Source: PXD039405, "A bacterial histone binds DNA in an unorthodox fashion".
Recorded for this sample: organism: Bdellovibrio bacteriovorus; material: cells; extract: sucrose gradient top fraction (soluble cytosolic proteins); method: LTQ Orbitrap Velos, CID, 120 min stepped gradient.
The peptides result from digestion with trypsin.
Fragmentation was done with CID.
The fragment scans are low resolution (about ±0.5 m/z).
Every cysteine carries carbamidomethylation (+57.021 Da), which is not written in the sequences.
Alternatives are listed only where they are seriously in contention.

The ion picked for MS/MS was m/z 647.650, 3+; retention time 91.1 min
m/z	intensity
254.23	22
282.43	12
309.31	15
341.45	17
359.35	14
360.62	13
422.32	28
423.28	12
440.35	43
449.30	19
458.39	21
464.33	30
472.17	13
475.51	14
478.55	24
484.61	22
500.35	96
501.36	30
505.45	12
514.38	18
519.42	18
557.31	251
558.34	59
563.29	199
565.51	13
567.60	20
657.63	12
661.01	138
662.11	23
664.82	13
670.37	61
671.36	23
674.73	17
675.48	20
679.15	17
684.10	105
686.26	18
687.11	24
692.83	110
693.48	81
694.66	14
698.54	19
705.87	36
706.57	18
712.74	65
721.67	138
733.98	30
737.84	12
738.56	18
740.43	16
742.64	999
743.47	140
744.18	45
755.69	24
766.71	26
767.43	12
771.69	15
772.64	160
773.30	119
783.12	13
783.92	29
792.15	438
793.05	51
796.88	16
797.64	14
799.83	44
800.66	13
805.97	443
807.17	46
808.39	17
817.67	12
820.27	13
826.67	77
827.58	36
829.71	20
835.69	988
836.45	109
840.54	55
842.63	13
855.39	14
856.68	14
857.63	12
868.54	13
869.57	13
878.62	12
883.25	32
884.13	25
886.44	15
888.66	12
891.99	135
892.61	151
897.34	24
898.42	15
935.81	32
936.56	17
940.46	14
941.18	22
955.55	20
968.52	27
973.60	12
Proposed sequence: ASLSVYNNREDIDSMVK (confidence 0.99)
PTMs: none | Formula: C81H133N23O30S | Theoretical neutral mass: 1939.9309 Da | Matched intensity: 46% | Backbone bonds with an ion: 6 of 16 | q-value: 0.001 | Protein: Cysteine desulfurase (B9G79_17370, A0A1Z3NCM2) | Location: 383-399 | Species: Bdellovibrio bacteriovorus | Precursor neutral mass: 1939.928 Da
Marked peaks:
- y_12++, 742.64
- y_14++, 835.69
- y_13++, 792.15
- y_14+++, 557.31
- y_11++, 661.01
- y_15++, 891.99
- b_5-H2O+, 440.35
- y_4+, 464.33
- b_3-H2O+, 254.23
- b_5+, 458.39